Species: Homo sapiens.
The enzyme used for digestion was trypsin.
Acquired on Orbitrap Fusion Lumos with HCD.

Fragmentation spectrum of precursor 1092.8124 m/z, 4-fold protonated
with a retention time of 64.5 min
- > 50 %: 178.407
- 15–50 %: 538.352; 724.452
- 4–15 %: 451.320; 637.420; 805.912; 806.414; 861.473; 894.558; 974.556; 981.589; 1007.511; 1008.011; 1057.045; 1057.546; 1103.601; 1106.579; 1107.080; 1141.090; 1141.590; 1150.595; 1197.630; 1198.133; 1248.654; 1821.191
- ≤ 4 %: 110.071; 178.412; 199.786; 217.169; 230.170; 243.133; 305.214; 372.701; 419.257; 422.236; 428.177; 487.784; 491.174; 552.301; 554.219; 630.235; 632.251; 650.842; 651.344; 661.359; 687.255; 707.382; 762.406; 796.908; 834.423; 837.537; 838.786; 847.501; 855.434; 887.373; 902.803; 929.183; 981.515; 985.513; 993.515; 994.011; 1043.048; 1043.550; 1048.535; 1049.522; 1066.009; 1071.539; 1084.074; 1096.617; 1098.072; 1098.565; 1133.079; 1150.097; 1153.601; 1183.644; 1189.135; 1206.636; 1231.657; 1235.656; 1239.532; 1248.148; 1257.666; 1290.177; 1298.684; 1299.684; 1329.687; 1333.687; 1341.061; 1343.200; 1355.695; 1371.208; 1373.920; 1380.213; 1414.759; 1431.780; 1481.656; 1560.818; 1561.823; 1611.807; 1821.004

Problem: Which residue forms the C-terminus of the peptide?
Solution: K = lysine.

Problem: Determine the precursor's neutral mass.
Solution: 4367.220 Da, obtained as 4 × (m/z − 1.00728).

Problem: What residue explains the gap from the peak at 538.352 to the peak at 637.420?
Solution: A residue mass of 99.068, that of valine (V), matches the observed gap of 99.068.

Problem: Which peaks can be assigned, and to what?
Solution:
* 110.071 = H immonium
* 243.133 = int. LE
* 305.214 = cleaved tag
* 419.257 = b1+
* 428.177 = int. PGTGD
* 451.320 = y1+
* 538.352 = y2+
* 637.420 = y3+
* 661.359 = b3+
* 724.452 = y4+
* 762.406 = b4+
* 796.908 = y14-H2O++
* 805.912 = y14++
* 806.414 = y14++ isotope
* 834.423 = y15++
* 837.537 = y5+
* 861.473 = b5+
* 894.558 = y6+
* 974.556 = b6+
* 981.589 = y7+
* 1007.511 = b15++
* 1008.011 = b15++ isotope
* 1048.535 = b16-NH3++
* 1057.045 = b16++
* 1057.546 = b16++ isotope
* 1096.617 = y8+
* 1098.072 = b17-NH3++
* 1098.565 = b17-NH3++ isotope
* 1103.601 = b7+
* 1106.579 = b17++
* 1107.080 = b17++ isotope
* 1141.090 = b18-H2O++
* 1141.590 = b18-NH3++
* 1150.097 = b18++
* 1183.644 = y9+
* 1197.630 = b19-H2O++
* 1198.133 = b19-NH3++
* 1206.636 = b19++
* 1231.657 = b8+
* 1248.148 = b20-H2O++
* 1248.654 = b20-NH3++
* 1298.684 = y10+
* 1299.684 = y10+ isotope
* 1355.695 = y11+
* 1371.208 = b23-NH3++
* 1414.759 = b10-NH3+
* 1431.780 = b10+
* 1560.818 = b11+
* 1561.823 = b11+ isotope

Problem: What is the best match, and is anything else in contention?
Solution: [+304.2071]-NNQTVLEQSIETTNHVVSITTSGPGTGDSDSGISVSK[+304.2071], 99%

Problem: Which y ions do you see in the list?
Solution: y1, y2, y3, y4, y5, y6, y7, y8, y9, y10, y11, y14 and y15.

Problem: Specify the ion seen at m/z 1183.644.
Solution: Ion y9+ is the peak at m/z 1183.644: the last 9 residues (SDSGISVSK), charge 1+.

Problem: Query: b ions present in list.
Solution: b1, b3, b4, b5, b6, b7, b8, b10, b11, b15, b16, b17, b18 and b19.

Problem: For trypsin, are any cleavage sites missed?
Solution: Zero.